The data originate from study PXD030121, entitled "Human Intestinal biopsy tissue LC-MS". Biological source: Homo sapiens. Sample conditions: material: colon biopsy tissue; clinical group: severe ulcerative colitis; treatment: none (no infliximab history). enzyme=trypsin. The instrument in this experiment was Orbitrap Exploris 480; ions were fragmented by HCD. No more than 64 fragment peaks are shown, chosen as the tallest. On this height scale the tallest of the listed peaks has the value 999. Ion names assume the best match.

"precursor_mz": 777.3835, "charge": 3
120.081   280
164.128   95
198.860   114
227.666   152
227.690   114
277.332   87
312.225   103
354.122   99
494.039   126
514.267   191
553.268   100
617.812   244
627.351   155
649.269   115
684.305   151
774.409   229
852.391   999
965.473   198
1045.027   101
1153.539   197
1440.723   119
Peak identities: y5+ 553.268, y6+ 684.305, y8+ 852.391, y9+ 965.473, y11+ 1153.539, b4+ 514.267, b5+ 627.351, b6+ 774.409, b10++ 617.812, internal PAMSFD 649.269, imm. F 120.081
Peptide: (+43.01)-KENVIFFQQGMLPAMSFDGK
Estimated confidence: 20%
Could also be: K(+43.01)ENVIFFQQGMLPAMSFDGK - 15%
The site of the modification is ambiguous.